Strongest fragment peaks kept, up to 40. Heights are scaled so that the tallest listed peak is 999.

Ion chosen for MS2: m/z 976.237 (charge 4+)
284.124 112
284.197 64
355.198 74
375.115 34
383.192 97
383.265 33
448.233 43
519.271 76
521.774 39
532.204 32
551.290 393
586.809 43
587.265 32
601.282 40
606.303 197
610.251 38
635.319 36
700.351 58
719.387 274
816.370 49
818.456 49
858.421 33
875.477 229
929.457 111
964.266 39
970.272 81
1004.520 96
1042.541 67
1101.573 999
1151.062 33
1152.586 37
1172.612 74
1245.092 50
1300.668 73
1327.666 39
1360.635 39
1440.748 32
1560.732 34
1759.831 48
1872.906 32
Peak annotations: 284.124 (int PEG); 375.115 (int SDGD); 383.192 (int PEGV); 448.233 (y4); 519.271 (y5); 551.290 (y11(2+)); 586.809 (y12(2+)); 601.282 (b6); 606.303 (y6); 700.351 (b7); 719.387 (y7); 818.456 (y8); 858.421 (b9); 875.477 (y9); 929.457 (b10); 1004.520 (y10); 1042.541 (b11); 1101.573 (y11); 1151.062 (b23(2+)); 1172.612 (y12); 1245.092 (b25(2+)); 1300.668 (y14); 1360.635 (b14)
Match: LISDGDVSAAISC(cam)AFSGTNIHALMGIGAAPEGVISAAAMR
Assignment confidence: strong, 90%
Mods: carbamidomethylation on C13 | Molecular formula: C166H273N47O55S3 | Theoretical neutral mass: 3900.9172 Da | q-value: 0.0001 | From protein: D-fructose 1,6-bisphosphatase class 2/sedoheptulose 1,7-bisphosphatase (slr2094, P73922) | Protein's organism: Synechocystis sp. | Observed mass: 3900.919 Da | Order not shown by the fragments: L1-D6, S8-A9, S12-A14, F15-L23, M24-G25, G27-A28, A37-R40

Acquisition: organism=Synechocystis sp. PCC 6803 substr. GT-I. Sample details: strain: PCC 6803 substrain GT-I; material: cells; medium: BG-11; setting: turbidostat photobioreactor, artificial day-night light regime, 7% CO2. Protein digestion was performed with trypsin. Recorded with HCD fragmentation (instrument: Q Exactive HF).